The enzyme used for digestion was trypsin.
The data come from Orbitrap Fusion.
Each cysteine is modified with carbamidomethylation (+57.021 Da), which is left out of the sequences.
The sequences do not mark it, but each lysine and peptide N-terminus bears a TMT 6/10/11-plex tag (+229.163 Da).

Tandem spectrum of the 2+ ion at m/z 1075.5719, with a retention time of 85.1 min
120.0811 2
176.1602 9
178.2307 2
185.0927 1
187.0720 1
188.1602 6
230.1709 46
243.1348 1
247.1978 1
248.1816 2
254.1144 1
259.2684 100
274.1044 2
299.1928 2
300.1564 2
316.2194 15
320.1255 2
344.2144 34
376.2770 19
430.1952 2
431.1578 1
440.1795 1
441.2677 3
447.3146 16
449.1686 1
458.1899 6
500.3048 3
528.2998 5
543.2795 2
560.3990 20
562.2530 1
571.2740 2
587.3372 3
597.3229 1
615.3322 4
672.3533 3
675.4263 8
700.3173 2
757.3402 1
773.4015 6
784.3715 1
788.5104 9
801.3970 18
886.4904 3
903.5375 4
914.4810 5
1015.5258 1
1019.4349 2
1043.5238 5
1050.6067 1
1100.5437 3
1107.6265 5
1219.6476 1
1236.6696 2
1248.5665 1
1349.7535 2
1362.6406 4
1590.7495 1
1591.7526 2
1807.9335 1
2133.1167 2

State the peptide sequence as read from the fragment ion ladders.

The precursor appears at m/z 1075.5719 with charge 2+; its neutral mass is 2149.129 Da.

Beginning at water plus a proton (19.018), read the y ions from the C-terminus:
y1 376.2770: +357.2592 = K(+229.16)
y2 447.3146: +71.0376 = A
y3 560.3990: +113.0844 = L/I
y4 675.4263: +115.0273 = D
y5 788.5104: +113.0841 = L/I
y6 903.5375: +115.0271 = D
y7 1050.6067: +147.0692 = F
y8 1107.6265: +57.0198 = G
y9 1236.6696: +129.0431 = E
y10 1349.7535: +113.0839 = L/I
Last y ion to MH+: 800.38 = a stretch of undetermined residues

b ladder from the N-terminus, baseline proton = 1.007:
b1 344.2144: +343.2071 = N with the terminal +229.16
b2 441.2677: +97.0533 = P
b3 528.2998: +87.0321 = S
b4 615.3322: +87.0324 = S
b5 672.3533: +57.0211 = G
b6 801.3970: +129.0437 = E
b7 914.4810: +113.0840 = L/I
b8 1043.5238: +129.0428 = E
b9 1100.5437: +57.0199 = G
b11 1362.6406: +262.0969 = a gap that may be D + F, or M + M (this step gives no order)
b13 1590.7495: +228.1089 = a gap that may be D + L/I, or E + V, or M + P (this step gives no order)
From the last b ion up to MH+ less water: 541.38 = a stretch of undetermined residues

The sequence assigned to this spectrum is NPSSGEIEGFDIDIAK, and its computed mass is 2149.131 Da. Telling L from I takes more than these masses.

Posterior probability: 99%
Annotation: 376.2770 is y1; 447.3146 is y2; 560.3990 is y3; 675.4263 is y4; 788.5104 is y5; 903.5375 is y6; 1050.6067 is y7; 1107.6265 is y8; 1236.6696 is y9; 1349.7535 is y10; 344.2144 is b1; 441.2677 is b2; 528.2998 is b3; 615.3322 is b4; 672.3533 is b5; 801.3970 is b6; 914.4810 is b7; 1043.5238 is b8; 1100.5437 is b9; 1362.6406 is b11; 1590.7495 is b13; 1219.6476 is y9-NH3; 597.3229 is b4-H2O; 784.3715 is b6-NH3; 316.2194 is a1; 500.3048 is a3; 587.3372 is a4; 773.4015 is a6; 886.4904 is a7; 1015.5258 is a8; 185.0927 is internal PS; 187.0720 is internal GE; 243.1348 is internal EI; 274.1044 is internal SGE; 300.1564 is internal GEI; 320.1255 is internal GFD; 449.1686 is internal EGFD; 458.1899 is internal PSSGE; 571.2740 is internal PSSGEI; 120.0811 is imm. F; 230.1709 is tag ion; 1591.7526 is b13 isotope